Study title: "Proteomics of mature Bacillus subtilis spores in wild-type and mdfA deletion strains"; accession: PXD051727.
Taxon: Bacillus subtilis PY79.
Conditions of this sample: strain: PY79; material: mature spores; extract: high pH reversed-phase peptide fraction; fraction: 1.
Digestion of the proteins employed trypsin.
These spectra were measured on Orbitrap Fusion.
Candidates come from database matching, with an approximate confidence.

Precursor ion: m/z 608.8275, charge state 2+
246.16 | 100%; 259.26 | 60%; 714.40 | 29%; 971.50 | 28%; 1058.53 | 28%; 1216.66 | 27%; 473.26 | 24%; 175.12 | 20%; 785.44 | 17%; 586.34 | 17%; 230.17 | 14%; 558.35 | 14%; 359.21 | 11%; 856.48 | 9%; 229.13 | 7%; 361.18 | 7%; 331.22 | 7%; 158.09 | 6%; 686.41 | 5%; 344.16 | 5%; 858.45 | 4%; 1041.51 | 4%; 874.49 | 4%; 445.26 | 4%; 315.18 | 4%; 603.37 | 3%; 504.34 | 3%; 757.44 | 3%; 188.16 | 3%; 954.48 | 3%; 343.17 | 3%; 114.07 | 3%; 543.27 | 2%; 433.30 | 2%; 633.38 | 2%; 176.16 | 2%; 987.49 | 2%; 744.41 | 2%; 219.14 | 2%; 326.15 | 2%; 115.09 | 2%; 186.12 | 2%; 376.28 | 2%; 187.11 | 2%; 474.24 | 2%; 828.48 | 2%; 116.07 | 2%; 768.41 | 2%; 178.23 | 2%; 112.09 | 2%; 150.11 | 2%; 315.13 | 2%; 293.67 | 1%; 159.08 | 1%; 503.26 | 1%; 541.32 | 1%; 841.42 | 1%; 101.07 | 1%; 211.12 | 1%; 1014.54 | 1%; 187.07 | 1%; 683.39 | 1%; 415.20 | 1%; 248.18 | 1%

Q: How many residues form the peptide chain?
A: Residues: 9.

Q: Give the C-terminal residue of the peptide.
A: R, that is, arginine.

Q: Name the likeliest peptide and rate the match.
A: [TMT6plex]-ENIQAAN[Deamidated]AR (very strong)

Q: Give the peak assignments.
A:
101.07: imm. Q
112.09: imm. R-NH3
158.09: y1-NH3
159.08: int(AN[Deamidated]-CO)
175.12: y1
187.07: int(AN[Deamidated])
229.13: y2-NH3
230.17: tag ion
246.16: y2
331.22: a1
343.17: y3-H2O
344.16: y3-NH3
359.21: b1
361.18: y3
415.20: y4-NH3
445.26: a2
473.26: b2
503.26: y5
558.35: a3
586.34: b3
686.41: a4
714.40: b4
744.41: y7
757.44: a5
768.41: b5-NH3
785.44: b5
828.48: a6
841.42: y8-NH3
856.48: b6
858.45: y8
954.48: b7-NH3
971.50: b7
1216.66: p

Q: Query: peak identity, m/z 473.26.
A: Peak at m/z 473.26, assigned b2: the first 2 residues (EN), charge 1+.

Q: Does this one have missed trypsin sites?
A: None.

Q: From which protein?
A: Uncharacterized oxidoreductase YqkF (yqkF, P54569), residues 274 to 282.